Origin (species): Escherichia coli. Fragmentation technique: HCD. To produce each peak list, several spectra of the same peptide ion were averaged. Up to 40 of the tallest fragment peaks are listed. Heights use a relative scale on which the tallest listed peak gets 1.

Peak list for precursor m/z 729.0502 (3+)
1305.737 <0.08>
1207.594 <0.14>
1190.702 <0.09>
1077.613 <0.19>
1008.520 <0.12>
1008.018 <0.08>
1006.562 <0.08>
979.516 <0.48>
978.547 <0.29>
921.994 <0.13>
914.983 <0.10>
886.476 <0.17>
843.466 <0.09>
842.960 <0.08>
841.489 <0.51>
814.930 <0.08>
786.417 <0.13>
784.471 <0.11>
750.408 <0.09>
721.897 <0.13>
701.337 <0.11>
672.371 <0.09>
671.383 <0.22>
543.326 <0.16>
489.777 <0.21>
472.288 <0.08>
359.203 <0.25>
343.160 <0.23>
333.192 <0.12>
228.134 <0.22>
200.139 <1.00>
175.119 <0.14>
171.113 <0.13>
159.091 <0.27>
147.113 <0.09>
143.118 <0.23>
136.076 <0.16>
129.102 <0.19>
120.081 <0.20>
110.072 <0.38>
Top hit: [Carbamidomethyl]-GLDASIEHDIVHGLQALPSR
Probability: 50%
Alternatives: GLD[Carbamidomethyl]ASIEHDIVHGLQALPSR [45%]
From protein: Glutamine--fructose-6-phosphate aminotransferase [isomerizing] (glmS, P17169)
Taxon: Escherichia coli
Annotated peaks (best match): 110.072 imm H; 143.118 int(GL-CO); 171.113 int(GL); 175.119 y1+; 200.139 a2+; 228.134 b2+; 343.160 b3+; 359.203 y3+; 472.288 y4+; 489.777 y9++; 543.326 y5+; 671.383 y6+; 701.337 b13++; 721.897 y13++; 784.471 y7+; 786.417 y14++; 841.489 y8+; 842.960 y15++; 843.466 y15++ M+1; 886.476 y16++; 921.994 y17++; 978.547 y9+; 979.516 y18++; 1077.613 y10+; 1190.702 y11+; 1207.594 b11+; 1305.737 y12+